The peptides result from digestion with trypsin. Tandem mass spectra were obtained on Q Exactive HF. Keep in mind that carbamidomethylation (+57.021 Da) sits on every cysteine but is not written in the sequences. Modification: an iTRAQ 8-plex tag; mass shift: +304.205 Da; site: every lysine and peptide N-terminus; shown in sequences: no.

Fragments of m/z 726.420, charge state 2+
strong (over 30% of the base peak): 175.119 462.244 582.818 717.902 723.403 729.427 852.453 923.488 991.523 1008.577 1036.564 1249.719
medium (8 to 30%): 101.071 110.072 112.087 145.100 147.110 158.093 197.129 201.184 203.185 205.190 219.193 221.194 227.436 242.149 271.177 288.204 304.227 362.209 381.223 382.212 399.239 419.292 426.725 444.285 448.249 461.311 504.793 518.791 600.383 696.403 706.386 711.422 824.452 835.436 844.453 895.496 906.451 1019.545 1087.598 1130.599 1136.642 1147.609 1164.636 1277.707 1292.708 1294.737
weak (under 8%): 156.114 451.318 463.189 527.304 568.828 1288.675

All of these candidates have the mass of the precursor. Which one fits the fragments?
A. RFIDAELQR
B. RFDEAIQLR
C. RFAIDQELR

RFDEAIQLR, choice B. Match counts for b and y ions: 7 for A, 17 for B and 8 for C.

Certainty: very high
Annotated peaks: 101.071 immonium Q; 112.087 immonium R-NH3; 158.093 y_1-NH3; 175.119 y_1; 242.149 int(IQ); 271.177 y_2-NH3; 288.204 y_2; 399.239 y_3-NH3; 426.725 b_4(2+); 461.311 b_1; 462.244 b_5(2+); 518.791 b_6(2+); 582.818 b_7(2+); 600.383 y_5; 706.386 b_3-NH3; 711.422 y_6-H2O; 717.902 precursor-NH3(2+); 723.403 b_3; 729.427 y_6; 824.452 a_4; 835.436 b_4-NH3; 844.453 y_7; 852.453 b_4; 895.496 a_5; 906.451 b_5-NH3; 923.488 b_5; 991.523 y_8; 1008.577 a_6; 1019.545 b_6-NH3; 1036.564 b_6; 1136.642 a_7; 1147.609 b_7-NH3; 1164.636 b_7; 1249.719 a_8; 1277.707 b_8